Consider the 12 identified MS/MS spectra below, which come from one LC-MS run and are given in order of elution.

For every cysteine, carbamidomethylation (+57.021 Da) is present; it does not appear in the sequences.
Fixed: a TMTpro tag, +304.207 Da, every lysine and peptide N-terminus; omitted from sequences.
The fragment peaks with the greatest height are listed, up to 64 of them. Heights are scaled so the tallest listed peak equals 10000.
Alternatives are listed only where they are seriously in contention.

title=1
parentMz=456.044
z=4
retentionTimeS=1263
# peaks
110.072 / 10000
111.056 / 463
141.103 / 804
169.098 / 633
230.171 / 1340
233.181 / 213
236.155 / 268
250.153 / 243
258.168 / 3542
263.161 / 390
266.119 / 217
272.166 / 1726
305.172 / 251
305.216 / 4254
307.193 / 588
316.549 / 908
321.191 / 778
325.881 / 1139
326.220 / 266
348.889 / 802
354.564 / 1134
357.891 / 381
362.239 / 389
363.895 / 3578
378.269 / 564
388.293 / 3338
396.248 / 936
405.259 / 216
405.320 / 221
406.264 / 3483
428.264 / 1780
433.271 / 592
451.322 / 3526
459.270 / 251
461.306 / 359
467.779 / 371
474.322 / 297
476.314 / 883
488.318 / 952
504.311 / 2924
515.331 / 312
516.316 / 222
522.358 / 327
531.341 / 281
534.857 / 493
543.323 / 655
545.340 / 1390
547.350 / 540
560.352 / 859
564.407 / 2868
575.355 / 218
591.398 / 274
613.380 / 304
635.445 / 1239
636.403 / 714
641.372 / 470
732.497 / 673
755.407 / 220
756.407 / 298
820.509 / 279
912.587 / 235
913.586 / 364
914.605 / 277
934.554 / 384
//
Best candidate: THKNPALK
Certainty: 0.99
PTMs: only the fixed ones
Elemental formula: C64[13C]21H144N16[15N]6O20
Intensity explained: 57%
Cleavages seen: 7 of 7
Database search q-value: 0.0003
Residues whose order the peaks leave open: none
Assigned peaks: 110.072 imm H | 141.103 internal PA-CO | 169.098 internal PA | 263.161 b2-H2O(2+) | 272.166 b2(2+) | 305.216 intact tag | 325.881 b3(3+) | 363.895 b4(3+) | 378.269 a1 | 396.248 b5(3+) | 406.264 b1 | 451.322 y1 | 488.318 b3(2+) | 515.331 a2 | 543.323 b2 | 545.340 b4(2+) | 564.407 y2 | 635.445 y3 | 732.497 y4

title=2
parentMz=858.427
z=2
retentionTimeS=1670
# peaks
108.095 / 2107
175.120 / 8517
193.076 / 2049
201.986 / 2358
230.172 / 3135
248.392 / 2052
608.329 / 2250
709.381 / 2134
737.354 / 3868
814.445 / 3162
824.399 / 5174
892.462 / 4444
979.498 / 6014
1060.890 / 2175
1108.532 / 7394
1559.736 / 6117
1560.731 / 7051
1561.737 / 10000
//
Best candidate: STDESPSLYAADR
Certainty: 0.90
PTMs: only the fixed ones
Elemental formula: C66[13C]7H115N17[15N]2O28
Intensity explained: 47%
Cleavages seen: 4 of 12
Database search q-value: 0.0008
Residues whose order the peaks leave open: S1-D3, P6-D12
Assigned peaks: 175.120 y1 | 608.329 b3 | 737.354 b4 | 824.399 b5 | 892.462 y8 | 979.498 y9 | 1108.532 y10

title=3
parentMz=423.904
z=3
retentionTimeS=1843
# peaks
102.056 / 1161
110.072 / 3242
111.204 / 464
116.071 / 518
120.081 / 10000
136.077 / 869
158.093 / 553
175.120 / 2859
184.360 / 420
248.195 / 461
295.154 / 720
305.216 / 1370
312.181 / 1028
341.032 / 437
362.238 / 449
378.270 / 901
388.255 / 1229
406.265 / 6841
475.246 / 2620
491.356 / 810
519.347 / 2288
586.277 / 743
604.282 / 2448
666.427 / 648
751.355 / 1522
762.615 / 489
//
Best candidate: TIFEYHR
Certainty: 0.99
PTMs: only the fixed ones
Elemental formula: C53[13C]7H89N13[15N]2O15
Intensity explained: 90%
Cleavages seen: 6 of 6
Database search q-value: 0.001
Residues whose order the peaks leave open: none
Assigned peaks: 102.056 imm E | 110.072 imm H | 120.081 imm F | 136.077 imm Y | 158.093 y1-NH3 | 175.120 y1 | 295.154 y2-NH3 | 305.216 intact tag | 312.181 y2 | 378.270 a1 | 406.265 b1 | 475.246 y3 | 491.356 a2 | 519.347 b2 | 586.277 y4-H2O | 604.282 y4 | 666.427 b3 | 751.355 y5

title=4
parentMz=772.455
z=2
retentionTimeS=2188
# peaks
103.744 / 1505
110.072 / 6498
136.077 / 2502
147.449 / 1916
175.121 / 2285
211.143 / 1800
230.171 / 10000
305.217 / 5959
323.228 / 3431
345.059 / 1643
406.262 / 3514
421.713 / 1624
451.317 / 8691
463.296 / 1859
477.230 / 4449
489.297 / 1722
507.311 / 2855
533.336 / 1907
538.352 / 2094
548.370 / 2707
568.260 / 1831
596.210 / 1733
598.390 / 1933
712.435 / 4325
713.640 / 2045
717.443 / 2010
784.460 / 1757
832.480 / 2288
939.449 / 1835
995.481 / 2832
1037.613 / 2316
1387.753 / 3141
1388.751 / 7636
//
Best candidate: TTPIDNFK
Certainty: 0.99
PTMs: only the fixed ones
Elemental formula: C58[13C]14H116N12[15N]4O20
Intensity explained: 34%
Cleavages seen: 6 of 7
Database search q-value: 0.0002
Residues whose order the peaks leave open: P3-I4
Assigned peaks: 305.217 intact tag | 406.262 b1 | 451.317 y1 | 489.297 b2-H2O | 507.311 b2 | 598.390 y2 | 712.435 y3 | 717.443 b4 | 832.480 b5 | 1037.613 y6

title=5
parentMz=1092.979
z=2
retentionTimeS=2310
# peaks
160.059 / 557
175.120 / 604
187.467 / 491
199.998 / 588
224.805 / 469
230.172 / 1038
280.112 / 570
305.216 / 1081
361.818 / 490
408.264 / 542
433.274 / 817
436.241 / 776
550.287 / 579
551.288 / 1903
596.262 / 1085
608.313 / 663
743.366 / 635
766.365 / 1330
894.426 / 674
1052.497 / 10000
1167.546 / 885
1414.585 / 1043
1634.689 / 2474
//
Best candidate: MDGYSCDGTQGICFGGR
Certainty: 0.99
PTMs: only the fixed ones
Elemental formula: C83[13C]7H138N24[15N]2O31S3
Intensity explained: 73%
Cleavages seen: 8 of 16
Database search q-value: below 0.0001
Residues whose order the peaks leave open: M1-D2, S5-D7, G8-T9, G11-I12, C13-G16
Assigned peaks: 175.120 y1 | 305.216 intact tag | 408.264 a1 | 551.288 b2 | 596.262 y5 | 608.313 b3 | 766.365 y7 | 894.426 y8 | 1052.497 y10 | 1414.585 y13 | 1634.689 y15

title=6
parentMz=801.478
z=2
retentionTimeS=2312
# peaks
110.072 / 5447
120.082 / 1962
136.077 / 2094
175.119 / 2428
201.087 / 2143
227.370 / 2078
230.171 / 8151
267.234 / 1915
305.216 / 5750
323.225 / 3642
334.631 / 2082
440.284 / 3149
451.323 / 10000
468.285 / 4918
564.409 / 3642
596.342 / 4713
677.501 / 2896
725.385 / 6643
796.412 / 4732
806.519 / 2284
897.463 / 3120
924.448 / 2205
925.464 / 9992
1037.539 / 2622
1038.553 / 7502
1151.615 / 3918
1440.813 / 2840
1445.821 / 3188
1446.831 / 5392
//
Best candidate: YQEAELLK
Certainty: 0.99
PTMs: only the fixed ones
Elemental formula: C61[13C]14H122N12[15N]4O21
Intensity explained: 56%
Cleavages seen: 7 of 7
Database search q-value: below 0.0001
Residues whose order the peaks leave open: none
Assigned peaks: 136.077 imm Y | 201.087 internal EA | 305.216 intact tag | 440.284 a1 | 451.323 y1 | 468.285 b1 | 564.409 y2 | 596.342 b2 | 677.501 y3 | 725.385 b3 | 796.412 b4 | 925.464 b5 | 1038.553 b6

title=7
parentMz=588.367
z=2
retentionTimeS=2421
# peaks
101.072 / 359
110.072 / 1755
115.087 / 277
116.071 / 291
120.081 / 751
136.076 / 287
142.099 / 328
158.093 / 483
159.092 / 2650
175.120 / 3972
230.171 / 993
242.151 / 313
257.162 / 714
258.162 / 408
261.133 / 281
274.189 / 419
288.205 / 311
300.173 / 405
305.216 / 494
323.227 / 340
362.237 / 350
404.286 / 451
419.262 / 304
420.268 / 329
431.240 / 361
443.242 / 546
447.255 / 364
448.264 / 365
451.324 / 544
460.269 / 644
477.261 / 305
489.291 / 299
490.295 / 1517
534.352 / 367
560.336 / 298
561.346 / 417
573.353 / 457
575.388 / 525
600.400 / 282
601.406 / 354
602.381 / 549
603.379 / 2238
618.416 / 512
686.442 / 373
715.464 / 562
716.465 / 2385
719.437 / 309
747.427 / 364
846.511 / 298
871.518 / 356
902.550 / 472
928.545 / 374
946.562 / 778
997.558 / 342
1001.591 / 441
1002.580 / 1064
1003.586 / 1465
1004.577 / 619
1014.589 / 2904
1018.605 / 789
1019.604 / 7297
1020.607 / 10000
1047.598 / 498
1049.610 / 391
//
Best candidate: GQILWVR
Certainty: 0.99
PTMs: only the fixed ones
Elemental formula: C49[13C]7H91N13[15N]2O12
Intensity explained: 31%
Cleavages seen: 6 of 6
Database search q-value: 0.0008
Residues whose order the peaks leave open: none
Assigned peaks: 101.072 imm Q | 158.093 y1-NH3 | 159.092 imm W | 175.120 y1 | 257.162 y2-NH3 | 274.189 y2 | 305.216 intact tag | 362.237 b1 | 443.242 y3-NH3 | 460.269 y3 | 490.295 b2 | 573.353 y4 | 575.388 a3 | 603.379 b3 | 686.442 y5 | 716.465 b4 | 902.550 b5

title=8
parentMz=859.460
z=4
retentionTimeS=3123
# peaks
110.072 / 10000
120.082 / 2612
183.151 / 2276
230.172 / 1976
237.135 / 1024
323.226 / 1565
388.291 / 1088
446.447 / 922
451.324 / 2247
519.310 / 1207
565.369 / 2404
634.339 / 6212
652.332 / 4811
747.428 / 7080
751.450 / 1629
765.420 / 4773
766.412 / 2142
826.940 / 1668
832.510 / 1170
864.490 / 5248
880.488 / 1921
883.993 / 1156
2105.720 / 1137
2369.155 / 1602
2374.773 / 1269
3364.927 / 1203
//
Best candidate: SMEIVPIGTTHVTLPAFGDHFEWNK
Certainty: 0.90
PTMs: only the fixed ones
Elemental formula: C146[13C]14H242N34[15N]4O43S
Intensity explained: 52%
Cleavages seen: 7 of 24
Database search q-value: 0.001
Residues whose order the peaks leave open: S1-E3, P6-F21
Assigned peaks: 110.072 imm H | 120.082 imm F | 237.135 internal HV | 451.324 y1 | 565.369 y2 | 652.332 b3 | 751.450 y3 | 765.420 b4 | 864.490 b5 | 880.488 y4

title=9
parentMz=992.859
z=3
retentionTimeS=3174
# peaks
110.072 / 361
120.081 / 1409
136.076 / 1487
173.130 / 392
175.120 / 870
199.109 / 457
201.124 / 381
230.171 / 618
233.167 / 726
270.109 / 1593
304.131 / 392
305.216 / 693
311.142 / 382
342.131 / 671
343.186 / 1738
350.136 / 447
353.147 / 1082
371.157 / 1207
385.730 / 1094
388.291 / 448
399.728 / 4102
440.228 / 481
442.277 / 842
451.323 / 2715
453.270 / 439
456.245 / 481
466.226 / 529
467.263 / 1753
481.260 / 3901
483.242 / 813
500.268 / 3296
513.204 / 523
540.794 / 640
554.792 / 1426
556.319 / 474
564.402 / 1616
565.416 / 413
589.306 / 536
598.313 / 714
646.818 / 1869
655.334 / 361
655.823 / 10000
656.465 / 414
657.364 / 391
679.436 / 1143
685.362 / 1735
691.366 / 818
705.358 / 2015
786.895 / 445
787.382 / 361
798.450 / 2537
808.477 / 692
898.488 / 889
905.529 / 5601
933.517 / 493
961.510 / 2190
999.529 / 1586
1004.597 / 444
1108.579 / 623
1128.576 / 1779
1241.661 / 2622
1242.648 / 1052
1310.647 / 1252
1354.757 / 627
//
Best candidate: HGGELYFSDVYASLEVPEDIK
Certainty: 0.99
PTMs: only the fixed ones
Elemental formula: C124[13C]14H208N26[15N]4O42
Intensity explained: 69%
Cleavages seen: 16 of 20
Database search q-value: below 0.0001
Residues whose order the peaks leave open: A12-E15
Assigned peaks: 110.072 imm H | 120.081 imm F | 136.076 imm Y | 173.130 internal SL-CO | 201.124 internal SL | 305.216 intact tag | 311.142 internal YF | 342.131 internal PED | 343.186 b4(2+) | 350.136 internal FSD | 399.728 b5(2+) | 442.277 b1 | 451.323 y1 | 453.270 y5(2+) | 481.260 b6(2+) | 513.204 internal YFSD | 554.792 b7(2+) | 556.319 b3 | 564.402 y2 | 589.306 b8-H2O(2+) | 598.313 b8(2+) | 646.818 b9-H2O(2+) | 655.823 b9(2+) | 657.364 a4 | 679.436 y3 | 685.362 b4 | 705.358 b10(2+) | 786.895 b11(2+) | 798.450 b5 | 808.477 y4 | 905.529 y5 | 933.517 a6 | 961.510 b6 | 999.529 y15-H2O(2+) | 1004.597 y6 | 1108.579 b7 | 1310.647 b9

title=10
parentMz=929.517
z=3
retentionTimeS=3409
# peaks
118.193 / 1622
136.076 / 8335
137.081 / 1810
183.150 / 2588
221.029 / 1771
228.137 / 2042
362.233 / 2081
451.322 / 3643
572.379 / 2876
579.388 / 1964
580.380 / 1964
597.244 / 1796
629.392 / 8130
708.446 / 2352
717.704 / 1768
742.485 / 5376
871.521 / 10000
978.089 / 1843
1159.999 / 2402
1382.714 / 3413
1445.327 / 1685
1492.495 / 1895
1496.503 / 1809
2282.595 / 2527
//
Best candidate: GPLGIEYGLSLPLGEDYEQK
Certainty: 0.90
PTMs: only the fixed ones
Elemental formula: C115[13C]14H202N24[15N]4O39
Intensity explained: 63%
Cleavages seen: 8 of 19
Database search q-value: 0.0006
Residues whose order the peaks leave open: P2-L3, Y7-L11, P12-E18
Assigned peaks: 136.076 imm Y | 137.081 imm Y M+1 | 362.233 b1 | 451.322 y1 | 572.379 b3 | 579.388 y2 | 629.392 b4 | 742.485 b5 | 871.521 b6 | 1382.714 y9

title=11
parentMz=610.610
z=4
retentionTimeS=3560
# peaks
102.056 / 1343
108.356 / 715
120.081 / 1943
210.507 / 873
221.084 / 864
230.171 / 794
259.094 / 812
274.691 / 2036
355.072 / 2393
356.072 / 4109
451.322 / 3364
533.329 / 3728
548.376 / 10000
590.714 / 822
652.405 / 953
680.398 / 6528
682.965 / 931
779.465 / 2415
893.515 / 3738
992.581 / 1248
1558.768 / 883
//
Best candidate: IDFVNVSSQLLEELPK
Certainty: 0.90
PTMs: only the fixed ones
Elemental formula: C99[13C]14H185N21[15N]4O33
Intensity explained: 75%
Cleavages seen: 7 of 15
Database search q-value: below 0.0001
Residues whose order the peaks leave open: I1-D2, S7-L14
Assigned peaks: 102.056 imm E | 120.081 imm F | 259.094 internal EE | 274.691 y2(2+) | 451.322 y1 | 533.329 b2 | 548.376 y2 | 652.405 a3 | 680.398 b3 | 779.465 b4 | 893.515 b5 | 992.581 b6

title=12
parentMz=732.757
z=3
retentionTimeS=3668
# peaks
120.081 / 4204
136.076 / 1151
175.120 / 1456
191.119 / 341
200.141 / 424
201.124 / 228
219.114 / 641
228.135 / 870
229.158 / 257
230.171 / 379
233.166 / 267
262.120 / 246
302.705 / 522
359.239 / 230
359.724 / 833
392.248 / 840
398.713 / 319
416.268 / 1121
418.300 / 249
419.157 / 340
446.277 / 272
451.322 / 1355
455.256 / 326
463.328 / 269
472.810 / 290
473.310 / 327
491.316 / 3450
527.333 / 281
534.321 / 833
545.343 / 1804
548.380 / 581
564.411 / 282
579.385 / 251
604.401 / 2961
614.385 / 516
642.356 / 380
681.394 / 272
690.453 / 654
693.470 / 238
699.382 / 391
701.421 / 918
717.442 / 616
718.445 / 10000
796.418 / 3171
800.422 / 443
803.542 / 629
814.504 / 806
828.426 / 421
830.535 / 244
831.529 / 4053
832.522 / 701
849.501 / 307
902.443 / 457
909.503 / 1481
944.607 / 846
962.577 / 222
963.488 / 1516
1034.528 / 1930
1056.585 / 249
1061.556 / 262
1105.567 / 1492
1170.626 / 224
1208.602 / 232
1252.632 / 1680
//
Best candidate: SAAFDLFNLVLSYK
Certainty: 0.99
PTMs: only the fixed ones
Elemental formula: C92[13C]14H164N18[15N]4O27
Intensity explained: 25%
Cleavages seen: 11 of 13
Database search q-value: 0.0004
Residues whose order the peaks leave open: L9-V10
Assigned peaks: 120.081 imm F | 136.076 imm Y | 392.248 b1 | 451.322 y1 | 534.321 b3 | 614.385 y2 | 681.394 b4 | 701.421 y3 | 796.418 b5 | 814.504 y4 | 909.503 b6 | 1056.585 b7 | 1170.626 b8

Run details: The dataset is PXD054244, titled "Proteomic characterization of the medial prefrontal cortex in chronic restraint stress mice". The sample analysed here came from Mus musculus. Experimental condition: material: medial prefrontal cortex. Digestion: trypsin. Instrument of acquisition: Orbitrap Fusion Lumos.